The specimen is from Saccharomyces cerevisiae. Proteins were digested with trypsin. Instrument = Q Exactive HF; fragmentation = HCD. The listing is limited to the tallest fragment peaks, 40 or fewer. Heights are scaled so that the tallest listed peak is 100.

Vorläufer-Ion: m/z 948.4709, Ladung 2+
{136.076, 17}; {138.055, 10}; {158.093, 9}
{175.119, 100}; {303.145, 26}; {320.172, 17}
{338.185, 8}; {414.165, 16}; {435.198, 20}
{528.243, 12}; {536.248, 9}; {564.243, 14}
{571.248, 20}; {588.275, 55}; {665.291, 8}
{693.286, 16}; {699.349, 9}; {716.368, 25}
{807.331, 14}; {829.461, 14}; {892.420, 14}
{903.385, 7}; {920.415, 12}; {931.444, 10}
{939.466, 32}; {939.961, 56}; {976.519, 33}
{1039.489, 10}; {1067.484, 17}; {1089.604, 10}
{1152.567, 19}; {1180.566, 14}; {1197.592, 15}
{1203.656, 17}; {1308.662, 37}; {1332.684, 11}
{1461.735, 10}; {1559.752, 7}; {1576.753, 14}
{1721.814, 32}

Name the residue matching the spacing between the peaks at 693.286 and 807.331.
The separation is 114.045, consistent with asparagine (N) at residue mass 114.043.

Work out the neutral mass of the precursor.
Computed: 1894.927 Da. Method: (m/z − 1.00728) × 2.

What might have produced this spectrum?
YRDEENIFIKPSNDR (near certain)

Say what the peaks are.
175.119: y1, 588.275: y5, 716.368: y6, 829.461: y7, 976.519: y8, 1089.604: y9, 1203.656: y10, 1332.684: y11, 1461.735: y12, 1576.753: y13, 320.172: b2, 435.198: b3, 564.243: b4, 693.286: b5, 807.331: b6, 920.415: b7, 1067.484: b8, 1180.566: b9, 1308.662: b10, 1721.814: b14, 158.093: y1-17, 571.248: y5-17, 699.349: y6-17, 1559.752: y13-17, 303.145: b2-17, 903.385: b7-17, 536.248: a4, 665.291: a5, 892.420: a7, 1039.489: a8, 1152.567: a9, 939.466: prec-18^2, 939.961: prec-17^2, 414.165: int PSND, 136.076: immonium Y

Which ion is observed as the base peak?
m/z 175.119 is assigned as y1, that is, the last residue (R), charge 1+.

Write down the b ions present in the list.
b2, b3, b4, b5, b6, b7, b8, b9, b10 and b14.

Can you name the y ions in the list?
y1, y5, y6, y7, y8, y9, y10, y11, y12 and y13.